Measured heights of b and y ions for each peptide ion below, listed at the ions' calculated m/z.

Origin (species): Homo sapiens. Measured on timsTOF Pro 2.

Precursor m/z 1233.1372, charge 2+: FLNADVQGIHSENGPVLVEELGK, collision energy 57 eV
575.304;85% = y5,
660.335;88% = b6,
674.372;90% = y6,
788.394;93% = b7,
958.499;100% = b9,
1095.558;25% = b10,
1507.775;89% = y14

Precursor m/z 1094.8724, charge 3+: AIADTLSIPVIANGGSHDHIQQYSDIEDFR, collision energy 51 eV
322.187;74% = y2,
371.193;74% = b4,
437.214;50% = y3,
441.204;92% = y7++,
472.240;94% = b5,
585.324;70% = b6,
672.356;75% = b7,
679.341;49% = y5,
785.440;92% = b8,
794.368;57% = y6,
945.424;64% = y15++,
973.935;79% = y16++,
1044.463;21% = y8,
1094.986;61% = y19++,
1151.528;48% = y20++,
1172.522;41% = y9,
1249.588;100% = y22++,
1300.580;58% = y10,
1306.130;75% = y23++,
1349.646;82% = y24++,
1413.664;72% = y11,
1456.712;83% = y26++,
1549.744;74% = y28++

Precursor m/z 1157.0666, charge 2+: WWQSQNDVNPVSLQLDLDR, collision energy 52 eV
373.166;81% = b2,
403.230;66% = y3,
501.224;69% = b3,
518.257;78% = y4,
631.341;73% = y5,
759.400;58% = y6,
830.358;48% = b6,
872.484;58% = y7,
959.516;84% = y8,
1044.453;45% = b8,
1155.637;25% = y10,
1158.496;68% = b9,
1269.680;45% = y11,
1354.617;100% = b11

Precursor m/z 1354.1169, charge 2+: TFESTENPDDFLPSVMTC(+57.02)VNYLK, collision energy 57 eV
537.303;88% = y4,
695.288;56% = b6,
809.331;42% = b7,
897.450;5% = y7,
1028.490;40% = y8,
1311.644;54% = y11,
1580.675;100% = b14

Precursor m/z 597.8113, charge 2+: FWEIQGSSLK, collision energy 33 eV
334.155;45% = b2,
463.198;61% = b3,
619.341;58% = y6,
732.425;34% = y7,
861.468;96% = y8,
1047.547;100% = y9

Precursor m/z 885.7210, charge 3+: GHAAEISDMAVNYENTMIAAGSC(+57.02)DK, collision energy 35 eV
411.195;85% = y8++,
466.204;58% = b5,
492.216;83% = b10++,
541.750;59% = b11++,
566.224;98% = y5,
579.289;33% = b6,
598.772;61% = b12++,
637.261;49% = y6,
680.304;49% = b13++,
708.298;75% = y7,
730.313;35% = y13++,
781.348;64% = b8,
821.382;53% = y8,
836.869;60% = y15++,
852.370;100% = b16++,
912.388;58% = b9,
952.423;74% = y9,
983.425;83% = b10,
1009.951;95% = b19++,
1053.470;25% = y10,
1073.980;79% = b21++,
1082.494;31% = b11,
1167.513;28% = y11,
1196.536;46% = b12,
1197.512;16% = b23++,
1296.556;6% = y12,
1299.567;37% = y24++,
1459.619;41% = y13

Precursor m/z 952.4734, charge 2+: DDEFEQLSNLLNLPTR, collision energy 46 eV
373.219;51% = y3,
486.303;85% = y4,
600.346;85% = y5,
636.215;49% = b5,
713.430;77% = y6,
826.515;53% = y7,
877.357;49% = b7,
940.557;85% = y8,
964.389;100% = b8,
1027.589;53% = y9,
1140.674;76% = y10,
1544.843;27% = y13

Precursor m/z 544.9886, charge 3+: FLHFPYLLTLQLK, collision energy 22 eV
301.697;59% = y5++,
358.239;80% = y6++,
398.219;38% = b3,
403.205;66% = b6++,
459.747;43% = b7++,
501.340;44% = y4,
516.289;35% = b8++,
545.287;27% = b4,
566.813;31% = b9++,
602.387;36% = y5,
715.471;50% = y6,
743.926;32% = b12++,
805.403;100% = b6,
828.555;41% = y7,
918.487;42% = b7,
1031.571;26% = b8,
1373.762;23% = b11

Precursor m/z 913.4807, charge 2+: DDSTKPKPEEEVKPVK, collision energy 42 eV
343.234;100% = y3,
419.141;66% = b4,
471.329;53% = y4,
547.236;41% = b5,
644.289;40% = b6,
699.440;40% = y6,
772.384;39% = b7,
998.479;37% = b9,
1054.578;31% = y9,
1279.726;34% = y11,
1483.728;23% = b13

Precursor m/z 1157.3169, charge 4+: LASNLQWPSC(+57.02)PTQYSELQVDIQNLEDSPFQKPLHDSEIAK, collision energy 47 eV
627.346;59% = b6,
662.336;59% = y6,
813.425;100% = b7,
910.478;31% = b8,
1009.531;26% = y9,
1034.521;64% = y18++,
1098.550;47% = y19++

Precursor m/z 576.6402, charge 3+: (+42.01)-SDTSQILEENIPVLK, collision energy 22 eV
260.197;98% = y2,
342.226;100% = y6++,
456.318;79% = y4,
569.402;30% = y5,
683.445;56% = y6,
799.935;52% = y14++,
1045.468;66% = b9,
1159.511;32% = b10

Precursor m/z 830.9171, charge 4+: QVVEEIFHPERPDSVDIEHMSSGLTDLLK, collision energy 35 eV
589.356;52% = y5,
601.316;62% = y11++,
702.440;25% = y6,
759.461;35% = y7,
832.407;72% = b14++,
845.440;54% = b7,
846.493;28% = y8,
881.942;100% = b15++,
933.525;34% = y9,
982.499;43% = b8,
1060.518;59% = b18++,
1064.566;30% = y10,
1194.568;50% = b20++,
1238.610;25% = y22++

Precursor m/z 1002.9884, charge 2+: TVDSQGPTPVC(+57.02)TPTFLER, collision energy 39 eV
304.162;90% = y2,
417.246;65% = y3,
531.241;85% = b5,
588.262;100% = b6,
685.315;94% = b7,
762.414;82% = y6,
786.363;53% = b8,
863.462;45% = y7,
982.484;64% = b10,
1023.493;81% = y8,
1142.515;40% = b11,
1219.614;75% = y10,
1417.714;30% = y12,
1474.736;50% = y13